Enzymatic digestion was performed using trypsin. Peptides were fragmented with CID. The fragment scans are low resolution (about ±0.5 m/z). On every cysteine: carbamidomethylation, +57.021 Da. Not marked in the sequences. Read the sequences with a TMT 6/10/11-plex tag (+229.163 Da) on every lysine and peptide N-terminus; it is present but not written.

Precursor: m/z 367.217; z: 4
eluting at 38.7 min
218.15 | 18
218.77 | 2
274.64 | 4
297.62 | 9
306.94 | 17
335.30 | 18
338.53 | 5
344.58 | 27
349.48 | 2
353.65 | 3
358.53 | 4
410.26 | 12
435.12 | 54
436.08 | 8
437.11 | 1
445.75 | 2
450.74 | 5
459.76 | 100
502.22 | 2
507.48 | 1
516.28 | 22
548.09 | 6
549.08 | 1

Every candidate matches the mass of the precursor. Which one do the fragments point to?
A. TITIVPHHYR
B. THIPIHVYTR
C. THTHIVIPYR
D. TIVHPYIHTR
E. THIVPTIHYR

Best fit: C

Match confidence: secure
Matched peaks:
435.12	y3
218.15	y3++
548.09	y4
274.64	y4++
353.65	b4++
410.26	b5++
459.76	b6++
306.94	b6+++
516.28	b7++
450.74	b6-H2O++
344.58	b7+++ or b4-H2O++
436.08	y3 isotope
549.08	y4 isotope